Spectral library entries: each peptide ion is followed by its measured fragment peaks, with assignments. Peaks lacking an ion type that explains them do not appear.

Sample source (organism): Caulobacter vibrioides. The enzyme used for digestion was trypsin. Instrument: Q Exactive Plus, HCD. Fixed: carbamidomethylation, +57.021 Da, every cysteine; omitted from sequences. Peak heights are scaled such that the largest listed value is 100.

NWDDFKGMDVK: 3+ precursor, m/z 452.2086
101.108 : 2% [Imm-K], 104.053 : 4% [Imm-M]
120.081 : 27% [Imm-F], 129.102 : 100% [y1-18]
130.086 : 24% [y1-17], 147.113 : 46% [y1]
159.092 : 21% [Imm-W], 161.074 : 3% [internal GM-28]
189.069 : 3% [internal GM], 228.170 : 7% [y2-18]
229.153 : 3% [y2-17], 231.060 : 2% [internal DD]
246.181 : 66% [y2], 273.134 : 17% [a2]
276.170 : 5% [internal FK], 284.103 : 4% [b2-17]
301.130 : 3% [b2], 304.096 : 10% [internal GMD]
339.186 : 1% [y6^2], 361.207 : 3% [y3]
412.720 : 10% [y7^2], 432.191 : 8% [b7^2]
470.234 : 3% [y8^2], 527.747 : 8% [y9^2]
531.259 : 2% [y5-18], 549.270 : 27% [y5]
661.226 : 3% [b5-17], 677.366 : 6% [y6]
Certainty: 99%

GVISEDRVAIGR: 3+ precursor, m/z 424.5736
102.055 : 5% [Imm-E], 112.087 : 7% [Imm-R-17]
129.102 : 99% [a2], 143.118 : 20% [internal VA-28]
157.097 : 17% [b2], 158.093 : 6% [y1-17]
171.113 : 5% [internal VA], 175.119 : 25% [y1]
201.123 : 5% [internal IS], 215.114 : 5% [y2-17]
232.140 : 26% [y2], 336.219 : 22% [y6^2]
393.732 : 26% [y7^2], 458.251 : 9% [y8^2]
501.770 : 100% [y9^2], 515.335 : 5% [y5]
549.306 : 6% [b11^2], 558.312 : 91% [y10^2]
Certainty: 99%

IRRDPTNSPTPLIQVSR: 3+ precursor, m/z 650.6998
158.092 : 3% [y1-17], 171.113 : 4% [internal PT-28]
175.119 : 25% [y1], 183.149 : 4% [internal PL-28]
199.108 : 10% [internal PT], 211.145 : 3% [internal PL]
228.134 : 9% [internal QV], 245.126 : 3% [y2-17]
253.166 : 3% [b2-17], 262.150 : 3% [y2]
271.164 : 100% [b4^2], 272.135 : 4% [internal RD]
400.182 : 3% [internal PTNS], 406.752 : 12% [y7^2]
427.235 : 3% [b7^2], 427.735 : 4% [b7^2 M+1]
462.240 : 3% [b8-17^2], 470.753 : 14% [b8^2]
489.281 : 9% [y4], 524.295 : 5% [b4-17]
541.317 : 12% [b4], 560.797 : 3% [b10-18^2]
569.799 : 11% [b10^2], 602.355 : 11% [y5]
644.698 : 12% [prec-18^3], 645.029 : 20% [prec-17^3]
674.870 : 14% [b12^2], 705.391 : 14% [y13^2]
731.413 : 10% [b13^2], 795.442 : 10% [b14^2]
812.500 : 46% [y7], 913.542 : 5% [y8]
923.471 : 5% [b8-17], 1010.603 : 34% [y9]
1097.627 : 5% [y10], 1409.772 : 26% [y13]
Certainty: 99%